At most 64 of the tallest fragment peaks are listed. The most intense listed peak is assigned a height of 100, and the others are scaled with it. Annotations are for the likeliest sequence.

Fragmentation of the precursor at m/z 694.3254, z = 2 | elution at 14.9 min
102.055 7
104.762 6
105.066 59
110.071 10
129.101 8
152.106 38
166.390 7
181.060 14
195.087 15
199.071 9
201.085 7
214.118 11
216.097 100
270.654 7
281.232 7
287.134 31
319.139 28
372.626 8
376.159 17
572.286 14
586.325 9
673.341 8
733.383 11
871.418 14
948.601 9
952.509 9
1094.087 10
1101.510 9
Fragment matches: 319.139: y2, 376.159: y3, 572.286: y4, 871.418: y7, 1101.510: y9, 216.097: b2, 287.134: b3, 199.071: b2-NH3, 195.087: int(GH), 201.085: int(AE), 102.055: E immonium, 110.071: H immonium
Best match: SQAETGEIK(+68.03)GHY (strong)
Mods: crotonylation on K9
Elemental formula: C60H90N16O22
Mass error: -3.8 ppm
Bonds covered: 6 of 11
Precursor neutral mass: 1386.636 Da
Stretches of unproven order: S1-Q2, E4-T5, G6-I8, H11-Y12

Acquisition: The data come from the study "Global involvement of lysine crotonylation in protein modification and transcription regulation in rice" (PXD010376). Species of origin: Oryza sativa. Protease: trypsin. Mass spectrometer: Q Exactive. Fragmentation method: HCD.